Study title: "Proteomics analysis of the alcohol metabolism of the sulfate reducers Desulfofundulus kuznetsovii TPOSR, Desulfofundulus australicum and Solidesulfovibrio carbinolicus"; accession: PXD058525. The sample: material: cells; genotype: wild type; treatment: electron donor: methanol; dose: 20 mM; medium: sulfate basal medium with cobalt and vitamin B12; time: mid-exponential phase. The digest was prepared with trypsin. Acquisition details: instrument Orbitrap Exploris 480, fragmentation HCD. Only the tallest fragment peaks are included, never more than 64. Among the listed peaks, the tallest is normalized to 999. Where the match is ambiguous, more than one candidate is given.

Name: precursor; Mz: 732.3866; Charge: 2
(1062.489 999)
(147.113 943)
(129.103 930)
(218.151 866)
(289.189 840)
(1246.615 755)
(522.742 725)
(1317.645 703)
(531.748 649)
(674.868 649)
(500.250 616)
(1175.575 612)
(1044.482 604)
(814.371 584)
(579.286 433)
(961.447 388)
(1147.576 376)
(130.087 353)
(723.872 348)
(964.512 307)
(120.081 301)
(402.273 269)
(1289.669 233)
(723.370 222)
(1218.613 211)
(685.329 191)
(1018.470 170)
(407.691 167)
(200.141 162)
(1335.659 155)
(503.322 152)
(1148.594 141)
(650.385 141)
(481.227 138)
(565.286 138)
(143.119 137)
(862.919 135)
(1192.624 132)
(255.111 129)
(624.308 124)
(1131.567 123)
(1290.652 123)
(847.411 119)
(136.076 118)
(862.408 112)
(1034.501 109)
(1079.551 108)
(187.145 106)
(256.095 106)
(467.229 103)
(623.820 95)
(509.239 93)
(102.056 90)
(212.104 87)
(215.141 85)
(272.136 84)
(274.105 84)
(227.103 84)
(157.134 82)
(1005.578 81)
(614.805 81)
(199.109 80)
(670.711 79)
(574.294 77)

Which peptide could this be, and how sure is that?
- DRLDGQEFTIAAK: 0.99

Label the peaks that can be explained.
ion	m/z
y1	147.113
y2	218.151
y3	289.189
y4	402.273
y5	503.322
y6	650.385
y9	964.512
y10	1079.551
y11	1192.624
y12^2	674.868
b2	272.136
b4	500.250
b6	685.329
b7	814.371
b7^2	407.691
b8	961.447
b8^2	481.227
b9	1062.489
b9^2	531.748
b10	1175.575
b11	1246.615
b12	1317.645
y1-18	129.103
y1-17	130.087
y2-18	200.141
b2-17	255.111
b9-18	1044.482
b9-18^2	522.742
b10-18^2	579.286
b11-18^2	614.805
a9	1034.501
a10	1147.576
a11	1218.613
prec-18^2	723.370
prec-17^2	723.872
int TI-28	187.145
int TI	215.141
imm. E	102.056
imm. F	120.081

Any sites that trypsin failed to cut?
No cut occurred after R2, so the count is 1.

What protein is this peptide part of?
Glycerol-3-phosphate dehydrogenase (C3Y92_12695, A0A4P6HLH1, Solidesulfovibrio carbinolicus), residues 212 to 224.